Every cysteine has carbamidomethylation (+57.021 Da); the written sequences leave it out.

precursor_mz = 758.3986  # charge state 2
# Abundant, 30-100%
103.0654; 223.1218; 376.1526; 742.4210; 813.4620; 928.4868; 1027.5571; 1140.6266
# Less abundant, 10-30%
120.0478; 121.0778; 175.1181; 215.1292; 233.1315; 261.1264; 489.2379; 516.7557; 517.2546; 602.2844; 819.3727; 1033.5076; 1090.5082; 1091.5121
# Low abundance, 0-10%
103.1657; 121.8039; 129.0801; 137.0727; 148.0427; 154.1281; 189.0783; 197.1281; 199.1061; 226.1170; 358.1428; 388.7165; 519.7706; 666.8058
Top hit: DLM(ox)LVDAPVSGGVAR (confidence 90%)
PTMs: oxidation on M3
Molecular formula: C64H110N18O22S
Calculated mass: 1514.7763 Da
Explained intensity: 57%
Peak identities:
175.12,y1
197.13,int. PV
233.13,int. LM(ox)-CO
261.13,int. LM(ox)
358.14,b3-H2O
376.15,b3
489.24,b4
742.42,y8
813.46,y9
928.49,y10
1027.56,y11
1140.63,y12

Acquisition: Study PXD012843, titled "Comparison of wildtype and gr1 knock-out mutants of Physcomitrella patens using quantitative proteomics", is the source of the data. Source organism: Physcomitrium patens. Sample conditions: material: protonema; treatment: low light; mixed genotypes: wild type background (plastid roGFP2 sensor line) and gr1 knockout. Digestion of the proteins employed trypsin. Mass spectrometer Q Exactive, fragmentation HCD.